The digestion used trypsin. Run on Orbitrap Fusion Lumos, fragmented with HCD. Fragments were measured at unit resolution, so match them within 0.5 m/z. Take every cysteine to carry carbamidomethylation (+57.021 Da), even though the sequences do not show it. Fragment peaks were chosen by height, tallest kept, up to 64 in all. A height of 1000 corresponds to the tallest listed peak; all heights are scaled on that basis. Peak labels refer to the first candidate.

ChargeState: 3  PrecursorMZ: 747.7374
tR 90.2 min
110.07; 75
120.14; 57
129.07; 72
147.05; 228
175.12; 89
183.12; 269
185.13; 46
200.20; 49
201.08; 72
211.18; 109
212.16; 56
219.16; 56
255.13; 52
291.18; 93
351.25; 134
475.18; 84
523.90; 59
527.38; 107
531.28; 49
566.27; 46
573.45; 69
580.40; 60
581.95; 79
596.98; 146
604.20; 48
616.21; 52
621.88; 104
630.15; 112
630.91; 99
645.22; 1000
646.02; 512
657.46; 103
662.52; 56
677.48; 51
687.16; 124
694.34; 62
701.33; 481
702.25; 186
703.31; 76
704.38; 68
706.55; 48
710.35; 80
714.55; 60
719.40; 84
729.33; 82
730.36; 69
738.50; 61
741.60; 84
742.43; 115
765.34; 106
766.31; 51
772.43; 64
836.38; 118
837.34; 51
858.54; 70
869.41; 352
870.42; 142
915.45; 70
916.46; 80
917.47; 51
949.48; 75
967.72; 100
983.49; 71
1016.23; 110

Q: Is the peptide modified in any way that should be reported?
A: No, nothing to report.

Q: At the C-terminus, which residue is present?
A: Arginine, symbol R.

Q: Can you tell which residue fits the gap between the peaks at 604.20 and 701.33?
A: The difference is 97.13, which corresponds to proline (P), residue mass 97.05.

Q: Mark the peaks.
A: 175.12: y1+ +R; 604.20: y6+; 701.33: y7+ +P; 351.25: y7++; 772.43: y8+ +A; 869.41: y9+ +P; 621.88: y12++ +CVN; 967.72: y18++; 645.22: y18+++; 1016.23: y19++ +P; 211.18: b2+ +LP; 580.40: b10++; 630.15: b11++ +V; 657.46: b6-NH3+; 183.12: a2+; 687.16: b12++ or y13++; 702.25: y7+ iso1; 870.42: y9+ iso1

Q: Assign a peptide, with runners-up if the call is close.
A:
1. LPPPRLPPMCVNPAPGGTITR: very strong, 99%

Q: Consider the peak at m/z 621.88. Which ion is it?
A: Ion y12++ is the peak at m/z 621.88: the last 12 residues (CVNPAPGGTITR), charge 2+.

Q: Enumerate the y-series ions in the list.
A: y1, y6, y7, y8, y9, y12, y18 and y19.

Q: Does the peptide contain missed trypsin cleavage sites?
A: The enzyme failed to cut after R5, giving a count of 1.